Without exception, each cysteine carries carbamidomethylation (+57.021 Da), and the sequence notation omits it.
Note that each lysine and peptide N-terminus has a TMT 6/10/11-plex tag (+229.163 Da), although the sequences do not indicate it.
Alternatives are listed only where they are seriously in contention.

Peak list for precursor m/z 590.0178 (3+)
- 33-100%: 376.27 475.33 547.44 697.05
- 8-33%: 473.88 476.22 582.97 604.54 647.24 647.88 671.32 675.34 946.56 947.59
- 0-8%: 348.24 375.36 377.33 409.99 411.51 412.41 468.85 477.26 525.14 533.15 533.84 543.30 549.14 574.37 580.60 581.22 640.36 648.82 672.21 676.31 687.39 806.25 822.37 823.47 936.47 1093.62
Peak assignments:
- 376.27: y1
- 377.33: y1+i
- 409.99: b5^2
- 473.88: b6^2
- 475.33: y2
- 476.22: y2+i
- 543.30: b3
- 547.44: b7^2
- 582.97: b8^2
- 604.54: y8-18^2 or y3
- 647.24: b9^2
- 671.32: b4
- 672.21: b4+i
- 675.34: y4
- 676.31: y4+i
- 697.05: b10^2
- 822.37: y5
- 823.47: y5+i
- 946.56: b6
- 1093.62: b7
Candidates:
1. SILQFQFAEVK: near certain, 99%
PTMs: only the fixed ones
Chemical formula: C78[13C]8H136N16[15N]2O21
Precursor error: -1.2 ppm
Bonds covered: 8 of 10
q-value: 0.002
Protein: Leucine-rich repeat flightless-interacting protein 1 (LRRFIP1, Q32MZ4)
Position in protein: 228-238
Observed mass: 1767.032 Da
Order not shown by the fragments: S1-L3

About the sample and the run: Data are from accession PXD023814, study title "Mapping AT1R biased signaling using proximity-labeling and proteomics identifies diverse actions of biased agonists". Species sampled: Homo sapiens. Conditions of this sample: material: cells (streptavidin-enriched proximity-labeled proteins); genotype: doxycycline-inducible AT1R-APEX overexpression; extract: biotin-streptavidin enrichment; method: TMT multiplexed labeling, Orbitrap. Proteins were proteolysed with trypsin. Note that fragmentation was by CID. Fragment m/z values are accurate only to about 0.5.